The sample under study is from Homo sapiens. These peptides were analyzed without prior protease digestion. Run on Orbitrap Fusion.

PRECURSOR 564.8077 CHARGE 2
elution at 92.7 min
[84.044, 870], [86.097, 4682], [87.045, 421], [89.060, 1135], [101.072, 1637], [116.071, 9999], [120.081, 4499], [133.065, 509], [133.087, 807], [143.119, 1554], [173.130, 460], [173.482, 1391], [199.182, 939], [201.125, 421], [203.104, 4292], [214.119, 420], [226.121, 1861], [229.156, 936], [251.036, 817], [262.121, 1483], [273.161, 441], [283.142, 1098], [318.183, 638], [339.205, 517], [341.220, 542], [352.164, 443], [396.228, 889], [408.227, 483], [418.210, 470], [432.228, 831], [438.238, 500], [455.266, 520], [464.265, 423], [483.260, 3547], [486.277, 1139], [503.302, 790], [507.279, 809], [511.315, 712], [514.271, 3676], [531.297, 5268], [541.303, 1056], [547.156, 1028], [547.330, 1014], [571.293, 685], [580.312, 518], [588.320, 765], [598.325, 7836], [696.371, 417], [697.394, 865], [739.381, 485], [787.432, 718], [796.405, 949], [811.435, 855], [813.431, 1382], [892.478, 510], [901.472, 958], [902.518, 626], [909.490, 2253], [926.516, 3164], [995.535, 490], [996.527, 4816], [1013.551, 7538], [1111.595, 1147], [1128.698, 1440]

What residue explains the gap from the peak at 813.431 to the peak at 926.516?
Difference 113.085, in line with leucine or isoleucine (L/I) (residue mass 113.084).

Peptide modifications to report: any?
No, nothing to report.

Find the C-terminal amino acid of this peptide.
Proline (P).

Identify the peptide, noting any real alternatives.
{"GLFNVGPQLSP": "99%"}

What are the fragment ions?
116.071 y1 | 598.325 y6 | 1013.551 b10 | 531.297 b5 | 996.527 b10-NH3 | 86.097 Imm-L/I | 120.081 Imm-F | 203.104 y2 | 514.271 b5-NH3 | 926.516 b9 | 909.490 b9-NH3 | 226.121 int. PQ | 101.072 Imm-Q | 143.119 a2 | 262.121 int. FN | 813.431 b8 | 283.142 int. GPQ | 541.303 y5 | 796.405 b8-NH3 | 396.228 int. GPQL | 84.044 Imm-Q-NH3 | 697.394 y7 | 811.435 y8 | 432.228 b4 | 503.302 a5 | 588.320 b6 | 571.293 b6-NH3 | 318.183 b3 | 580.312 y6-H2O | 339.205 int. PQL | 995.535 b10-H2O | 418.210 int. FNVG | 173.130 int. LS-CO | 201.125 int. LS | 214.119 int. NV

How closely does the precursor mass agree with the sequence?
Error in ppm: +3.0 (calculated m/z 564.8060).

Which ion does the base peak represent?
m/z 116.071 is labelled y1, which refers to the last residue (P), charge 1+.

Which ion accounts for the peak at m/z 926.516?
Identity of m/z 926.516: b9 - the first 9 residues (GLFNVGPQL), charge 1+.

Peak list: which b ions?
b3, b4, b5, b6, b8, b9 and b10.